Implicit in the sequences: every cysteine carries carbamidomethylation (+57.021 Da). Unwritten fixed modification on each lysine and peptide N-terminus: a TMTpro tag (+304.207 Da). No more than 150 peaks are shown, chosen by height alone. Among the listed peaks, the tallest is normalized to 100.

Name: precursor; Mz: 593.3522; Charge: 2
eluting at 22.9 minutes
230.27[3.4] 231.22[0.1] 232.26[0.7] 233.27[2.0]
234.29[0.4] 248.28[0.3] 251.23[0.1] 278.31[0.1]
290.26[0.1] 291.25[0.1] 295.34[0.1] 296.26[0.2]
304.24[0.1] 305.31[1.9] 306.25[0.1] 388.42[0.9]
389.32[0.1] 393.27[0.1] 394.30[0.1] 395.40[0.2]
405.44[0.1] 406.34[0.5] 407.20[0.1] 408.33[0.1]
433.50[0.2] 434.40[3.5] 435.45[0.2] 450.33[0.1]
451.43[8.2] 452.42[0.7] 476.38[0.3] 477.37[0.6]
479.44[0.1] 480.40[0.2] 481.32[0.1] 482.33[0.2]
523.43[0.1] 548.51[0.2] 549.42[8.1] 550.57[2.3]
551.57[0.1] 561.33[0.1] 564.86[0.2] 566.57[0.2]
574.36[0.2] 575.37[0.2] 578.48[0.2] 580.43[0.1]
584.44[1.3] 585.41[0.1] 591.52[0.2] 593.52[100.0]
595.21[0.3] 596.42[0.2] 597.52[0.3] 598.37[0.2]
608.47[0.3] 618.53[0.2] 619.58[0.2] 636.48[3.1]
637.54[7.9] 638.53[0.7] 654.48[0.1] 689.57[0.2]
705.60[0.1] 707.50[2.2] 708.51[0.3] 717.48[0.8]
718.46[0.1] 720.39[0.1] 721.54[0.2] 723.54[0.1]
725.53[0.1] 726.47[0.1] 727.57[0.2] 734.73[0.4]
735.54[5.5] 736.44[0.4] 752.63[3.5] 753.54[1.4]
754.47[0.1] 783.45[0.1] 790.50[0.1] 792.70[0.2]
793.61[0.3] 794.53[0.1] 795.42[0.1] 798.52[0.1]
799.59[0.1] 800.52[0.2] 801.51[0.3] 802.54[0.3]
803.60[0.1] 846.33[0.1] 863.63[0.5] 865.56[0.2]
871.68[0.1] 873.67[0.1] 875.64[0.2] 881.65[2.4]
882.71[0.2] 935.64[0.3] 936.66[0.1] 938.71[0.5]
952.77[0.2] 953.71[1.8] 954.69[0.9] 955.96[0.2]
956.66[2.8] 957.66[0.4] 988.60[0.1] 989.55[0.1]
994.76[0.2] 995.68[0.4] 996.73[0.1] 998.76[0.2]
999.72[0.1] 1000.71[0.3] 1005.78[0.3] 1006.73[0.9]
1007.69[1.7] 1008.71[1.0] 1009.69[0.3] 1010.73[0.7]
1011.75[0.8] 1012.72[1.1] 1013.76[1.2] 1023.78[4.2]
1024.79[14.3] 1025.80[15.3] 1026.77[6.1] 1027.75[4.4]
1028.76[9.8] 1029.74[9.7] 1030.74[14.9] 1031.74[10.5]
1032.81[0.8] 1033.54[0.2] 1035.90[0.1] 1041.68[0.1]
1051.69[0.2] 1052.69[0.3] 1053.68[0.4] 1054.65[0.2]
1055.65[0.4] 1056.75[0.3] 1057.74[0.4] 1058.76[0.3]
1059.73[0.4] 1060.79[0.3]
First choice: FPSVYLR - 85%
Modifications: only the fixed ones
Chemical formula: C51[13C]7H89N11[15N]2O13
Theoretical neutral mass: 1184.6878 Da
Mass error: +1.7 ppm
Explained intensity: 14%
Cleavages seen: 5 of 6
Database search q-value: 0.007
Source protein: Scavenger receptor cysteine-rich domain-containing protein DMBT1 (DMBT1, Q9UGM3)
Protein positions: 2353-2359
Residues the ladder does not order: Y5-L6
Ion assignments: 451.43 is y3; 549.42 is b2; 637.54 is y5; 735.54 is b4; 434.40 is y3-17; 636.48 is b3; 584.44 is precursor-18^2; 1011.75 is b6; 452.42 is b1; 638.53 is y5 isotope; 736.44 is b4 isotope; 608.47 is a3; 435.45 is y3-17 isotope

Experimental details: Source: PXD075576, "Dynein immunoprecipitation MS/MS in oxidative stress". Organism: Homo sapiens. Proteins were cut into peptides with trypsin. MS/MS on Orbitrap Eclipse, fragmentation by HCD. MS2 resolution: low (0.5 m/z tolerance).